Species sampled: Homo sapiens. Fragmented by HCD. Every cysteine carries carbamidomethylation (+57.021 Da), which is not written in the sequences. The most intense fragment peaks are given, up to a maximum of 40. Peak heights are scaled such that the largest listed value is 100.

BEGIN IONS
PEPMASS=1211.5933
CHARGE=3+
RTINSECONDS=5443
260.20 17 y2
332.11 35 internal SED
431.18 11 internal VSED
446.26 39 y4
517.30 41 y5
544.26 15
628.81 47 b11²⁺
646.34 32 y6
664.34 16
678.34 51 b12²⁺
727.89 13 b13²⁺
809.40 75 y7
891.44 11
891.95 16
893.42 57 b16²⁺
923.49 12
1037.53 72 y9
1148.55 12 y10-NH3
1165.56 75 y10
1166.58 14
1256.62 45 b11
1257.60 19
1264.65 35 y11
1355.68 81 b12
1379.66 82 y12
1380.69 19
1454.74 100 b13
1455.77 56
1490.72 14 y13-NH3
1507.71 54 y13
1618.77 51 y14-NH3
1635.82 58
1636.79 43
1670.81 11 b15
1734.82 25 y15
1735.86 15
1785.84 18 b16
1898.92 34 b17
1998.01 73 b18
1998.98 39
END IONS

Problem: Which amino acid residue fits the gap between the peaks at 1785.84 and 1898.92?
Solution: Delta = 113.08; match: leucine or isoleucine (L/I) (residue mass 113.08).

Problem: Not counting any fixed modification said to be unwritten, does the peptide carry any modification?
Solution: No, there is none to report.

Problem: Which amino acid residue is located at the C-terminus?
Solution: K, that is, lysine.

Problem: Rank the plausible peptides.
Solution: VLLQGTREEDDVVSEDLVQQDVQDLYEAGELK, 99%